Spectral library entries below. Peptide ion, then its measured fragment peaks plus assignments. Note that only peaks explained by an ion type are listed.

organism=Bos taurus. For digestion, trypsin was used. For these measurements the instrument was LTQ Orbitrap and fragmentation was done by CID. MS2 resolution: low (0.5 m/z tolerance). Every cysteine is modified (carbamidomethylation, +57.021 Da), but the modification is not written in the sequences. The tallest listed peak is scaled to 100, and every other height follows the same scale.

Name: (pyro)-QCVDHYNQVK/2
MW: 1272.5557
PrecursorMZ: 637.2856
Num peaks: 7
488.22 83 y4
501.85 62 y8++
651.56 50 y5
786.40 100 b6
900.42 100 b7
903.63 48 y7
1127.50 79 b9
How sure: 0.99

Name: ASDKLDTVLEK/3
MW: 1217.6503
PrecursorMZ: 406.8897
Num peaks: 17
147.08 6 y1
315.69 5 b6++
357.27 8 b7-H2O++
366.23 10 b7++
371.25 7 y3-H2O
472.27 6 b9++
473.49 6 y8++
488.36 18 y4
515.48 5 b5
521.85 29 y9-H2O++
530.82 100 y9++
565.38 14 y10-H2O++
574.44 58 y10++
630.47 5 b6
713.27 5 b7-H2O
731.47 15 b7
830.53 5 b8
How sure: 0.90

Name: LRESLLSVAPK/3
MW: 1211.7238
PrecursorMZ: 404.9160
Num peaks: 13
244.15 13 y2
251.31 15 y5++
297.10 44 y3-H2O
300.24 18 b5++
307.83 33 y6++
315.16 43 y3
356.65 30 b6++
414.21 16 y4
486.26 14 b4
501.30 100 y5
550.58 28 y10++
614.58 11 y6
712.58 15 b6
How sure: 0.99

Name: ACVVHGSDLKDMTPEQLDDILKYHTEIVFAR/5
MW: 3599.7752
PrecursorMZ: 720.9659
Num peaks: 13
605.46 50 y5
745.66 36 y12++
820.92 35 b15++
826.43 100 b8
827.47 54 b8 13C
835.70 26 y7
845.69 51 y21+++
917.11 31 y15++
939.54 43 b9
972.39 34 y8
1056.59 29 b19++
1094.35 35 y18++
1135.65 27 y9
How sure: 0.99